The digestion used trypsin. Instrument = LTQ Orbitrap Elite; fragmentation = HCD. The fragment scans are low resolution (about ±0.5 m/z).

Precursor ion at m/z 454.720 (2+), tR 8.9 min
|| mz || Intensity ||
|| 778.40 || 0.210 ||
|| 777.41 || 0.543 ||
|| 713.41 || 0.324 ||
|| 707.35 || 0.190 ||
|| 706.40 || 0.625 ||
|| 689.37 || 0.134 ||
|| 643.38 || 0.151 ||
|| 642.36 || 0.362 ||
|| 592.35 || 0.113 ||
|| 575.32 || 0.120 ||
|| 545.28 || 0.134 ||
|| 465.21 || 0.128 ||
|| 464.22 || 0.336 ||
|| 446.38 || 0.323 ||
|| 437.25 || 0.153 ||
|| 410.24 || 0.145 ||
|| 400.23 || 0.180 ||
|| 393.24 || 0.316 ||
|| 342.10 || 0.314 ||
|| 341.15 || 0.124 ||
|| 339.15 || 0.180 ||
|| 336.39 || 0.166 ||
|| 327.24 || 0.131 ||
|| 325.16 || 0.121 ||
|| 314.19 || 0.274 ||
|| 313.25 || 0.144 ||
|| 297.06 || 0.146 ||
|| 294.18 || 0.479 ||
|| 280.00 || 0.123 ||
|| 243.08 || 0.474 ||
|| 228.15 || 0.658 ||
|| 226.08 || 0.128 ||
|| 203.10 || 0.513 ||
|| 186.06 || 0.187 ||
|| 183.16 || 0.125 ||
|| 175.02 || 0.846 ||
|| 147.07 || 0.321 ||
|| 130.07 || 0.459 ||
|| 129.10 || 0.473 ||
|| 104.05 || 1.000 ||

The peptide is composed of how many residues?
8 residues in total.

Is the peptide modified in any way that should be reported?
Yes (oxidation on M7).

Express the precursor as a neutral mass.
907.425 Da. Working: subtract the proton mass 1.00728 from the m/z, then multiply by 2.

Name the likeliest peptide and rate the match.
MANQAVM(ox)K (confidence 0.99)

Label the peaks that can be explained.
147.07 y1 +K | 294.18 y2 +M(ox) | 393.24 y3 +V | 464.22 y4 +A | 592.35 y5 +Q | 706.40 y6 +N | 777.41 y7 +A | 203.10 b2 +MA | 129.10 y1-H2O | 575.32 y5-NH3 | 689.37 y6-NH3 | 186.06 b2-NH3 | 175.02 a2 | 465.21 y4 13C | 707.35 y6 13C | 778.40 y7 13C

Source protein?
Large ribosomal subunit protein bL20 (rplT, B8I169, Ruminiclostridium cellulolyticum), residues 34 to 41.

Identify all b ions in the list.
b2.